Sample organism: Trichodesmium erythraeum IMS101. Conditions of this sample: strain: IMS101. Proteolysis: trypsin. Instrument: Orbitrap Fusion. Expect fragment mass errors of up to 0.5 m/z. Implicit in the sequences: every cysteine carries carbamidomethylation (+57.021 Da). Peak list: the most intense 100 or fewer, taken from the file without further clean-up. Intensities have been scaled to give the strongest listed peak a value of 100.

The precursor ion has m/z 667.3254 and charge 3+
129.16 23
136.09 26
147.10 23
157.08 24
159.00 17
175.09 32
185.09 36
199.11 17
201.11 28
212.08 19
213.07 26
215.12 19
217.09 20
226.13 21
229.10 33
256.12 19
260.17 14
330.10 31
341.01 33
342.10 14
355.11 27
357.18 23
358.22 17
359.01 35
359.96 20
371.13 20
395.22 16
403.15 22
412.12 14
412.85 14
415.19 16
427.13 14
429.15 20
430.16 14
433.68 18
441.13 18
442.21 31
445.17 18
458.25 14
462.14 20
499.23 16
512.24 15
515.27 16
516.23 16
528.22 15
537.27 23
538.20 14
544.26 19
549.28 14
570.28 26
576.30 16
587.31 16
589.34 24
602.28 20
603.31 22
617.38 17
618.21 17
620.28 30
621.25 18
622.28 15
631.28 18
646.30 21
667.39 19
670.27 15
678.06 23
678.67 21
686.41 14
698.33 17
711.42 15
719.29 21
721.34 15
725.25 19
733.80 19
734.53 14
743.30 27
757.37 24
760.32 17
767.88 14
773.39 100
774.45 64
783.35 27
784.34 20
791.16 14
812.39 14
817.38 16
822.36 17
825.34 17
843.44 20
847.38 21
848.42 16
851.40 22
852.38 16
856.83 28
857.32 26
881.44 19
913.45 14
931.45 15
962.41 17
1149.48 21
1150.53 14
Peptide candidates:
1) SSLDLEDTLDKVM[Oxidation]YQAR (almost certain)
Mods: oxidation on M13 | Precursor error: -1.2 ppm | Matched intensity: 15% | Cleavages seen: 6 of 16 | Order not fixed by the main ion series: S1-L3, L5-D7, L9-K11, V12-M13, Y14-R17
Identified fragments:
  136.09 imm. Y
  147.10 a2
  157.08 b2-H2O or y1-H2O
  175.09 y1 or b2
  229.10 y2-NH3
  260.17 a3
  403.15 b4
  537.27 y4
  570.28 y9^2
  760.32 b7
  783.35 y6
  856.83 y14^2
  913.45 y15^2 or b16^2